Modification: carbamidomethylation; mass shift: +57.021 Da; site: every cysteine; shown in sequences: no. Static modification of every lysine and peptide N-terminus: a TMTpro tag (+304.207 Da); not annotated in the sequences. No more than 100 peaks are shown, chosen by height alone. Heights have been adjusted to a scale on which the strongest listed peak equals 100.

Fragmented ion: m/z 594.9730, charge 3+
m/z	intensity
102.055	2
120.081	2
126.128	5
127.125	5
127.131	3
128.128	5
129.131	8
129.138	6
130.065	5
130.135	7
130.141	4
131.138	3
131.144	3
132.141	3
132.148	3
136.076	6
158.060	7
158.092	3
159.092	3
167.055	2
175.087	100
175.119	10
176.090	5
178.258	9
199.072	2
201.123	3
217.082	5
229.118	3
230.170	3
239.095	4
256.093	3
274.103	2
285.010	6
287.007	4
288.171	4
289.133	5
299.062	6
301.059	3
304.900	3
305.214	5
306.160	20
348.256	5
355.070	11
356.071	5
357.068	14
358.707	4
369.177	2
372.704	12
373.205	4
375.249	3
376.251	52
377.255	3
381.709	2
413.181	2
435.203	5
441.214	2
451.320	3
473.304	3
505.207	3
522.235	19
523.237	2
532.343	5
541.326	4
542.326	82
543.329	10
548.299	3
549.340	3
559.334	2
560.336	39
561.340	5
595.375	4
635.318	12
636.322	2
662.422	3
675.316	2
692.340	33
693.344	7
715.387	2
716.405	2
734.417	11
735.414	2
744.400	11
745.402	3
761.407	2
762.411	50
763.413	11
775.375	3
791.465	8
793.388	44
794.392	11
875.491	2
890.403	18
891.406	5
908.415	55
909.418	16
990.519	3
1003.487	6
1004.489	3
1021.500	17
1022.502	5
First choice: APSW(+15.99)IDTGLSEMR 90%
Modified residues: oxidation on W4
Elemental formula: C71[13C]7H124N18[15N]2O25S
Monoisotopic mass: 1781.8943 Da
Error: +1.6 ppm
Explained intensity: 72%
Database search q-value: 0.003
Protein match: Alpha-crystallin B chain (Cryab, P23927)
Order not shown by the fragments: none
Peak labels: 102.055 = imm. E, 126.128 = tag reporter, 127.125 = tag reporter, 127.131 = tag reporter, 128.128 = tag reporter, 129.131 = tag reporter, 129.138 = tag reporter, 130.135 = tag reporter, 130.141 = tag reporter, 131.138 = tag reporter, 131.144 = tag reporter, 132.141 = tag reporter, 132.148 = tag reporter, 158.092 = y(1)-NH3, 159.092 = imm. W, 175.119 = y(1), 199.072 = internal-DT-H2O, 201.123 = internal-LS, 217.082 = internal-DT, 229.118 = internal-ID, 256.093 = internal-DTG-H2O, 274.103 = internal-DTG, 289.133 = y(2)-NH3, 305.214 = tag ion, 306.160 = y(2), 348.256 = a(1), 376.251 = b(1), 377.255 = b(1) M+1, 435.203 = y(3), 473.304 = b(2), 505.207 = y(4)-NH3, 522.235 = y(4), 523.237 = y(4) M+1, 532.343 = a(3), 542.326 = b(3)-H2O, 543.329 = b(3)-H2O M+1, 560.336 = b(3), 561.340 = b(3) M+1, 635.318 = y(5), 636.322 = y(5) M+1, 675.316 = y(6)-NH3, 692.340 = y(6), 693.344 = y(6) M+1, 734.417 = a(4), 744.400 = b(4)-H2O, 745.402 = b(4)-H2O M+1, 762.411 = b(4), 763.413 = b(4) M+1, 775.375 = y(7)-H2O, 793.388 = y(7), 794.392 = y(7) M+1, 875.491 = b(5), 890.403 = y(8)-H2O, 891.406 = y(8)-H2O M+1, 908.415 = y(8), 909.418 = y(8) M+1, 990.519 = b(6), 1003.487 = y(9)-H2O, 1004.489 = y(9)-H2O M+1, 1021.500 = y(9), 1022.502 = y(9) M+1

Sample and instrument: Sample species: Mus musculus. Sample conditions: material: heart. Digestion enzyme: trypsin. These are HCD spectra acquired on Orbitrap Fusion Lumos.